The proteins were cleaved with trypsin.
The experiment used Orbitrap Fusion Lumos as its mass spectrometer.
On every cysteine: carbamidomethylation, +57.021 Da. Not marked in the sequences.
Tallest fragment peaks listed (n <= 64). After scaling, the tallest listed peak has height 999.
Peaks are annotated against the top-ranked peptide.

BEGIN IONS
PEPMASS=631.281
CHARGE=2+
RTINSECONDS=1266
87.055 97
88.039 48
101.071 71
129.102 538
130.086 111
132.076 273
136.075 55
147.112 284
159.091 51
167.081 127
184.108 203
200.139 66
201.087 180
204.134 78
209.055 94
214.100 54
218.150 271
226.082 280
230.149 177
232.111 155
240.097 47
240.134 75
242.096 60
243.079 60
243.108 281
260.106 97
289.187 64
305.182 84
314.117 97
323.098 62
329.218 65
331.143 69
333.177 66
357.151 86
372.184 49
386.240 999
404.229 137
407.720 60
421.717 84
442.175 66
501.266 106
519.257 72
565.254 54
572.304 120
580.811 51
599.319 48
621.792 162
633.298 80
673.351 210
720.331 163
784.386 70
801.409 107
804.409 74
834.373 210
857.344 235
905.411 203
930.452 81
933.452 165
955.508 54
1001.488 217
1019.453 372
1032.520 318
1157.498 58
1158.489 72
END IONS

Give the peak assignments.
87.055 = a1, 88.039 = imm(D), 101.071 = imm(Q), 129.102 = y1-H2O, 130.086 = y1-NH3, 147.112 = y1, 159.091 = imm(W), 200.139 = y2-H2O, 218.150 = y2, 226.082 = b2-NH3, 243.108 = b2, 357.151 = b3, 404.229 = y3, 519.257 = y4, 565.254 = y10-H2O(2+), 633.298 = y5, 720.331 = y6, 834.373 = y7, 905.411 = y8, 1019.453 = y9

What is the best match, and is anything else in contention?
NQNANSNDWAK [99%]
Likely interfering peptide: QMAEQTADPAAK, charge 2, m/z 630.80; its peaks: 260.106 = b2, 289.187 = y3, 331.143 = b3, 386.240 = y4, 501.266 = y5, 572.304 = y6, 673.351 = y7, 801.409 = y8, 930.452 = y9, 1001.488 = y10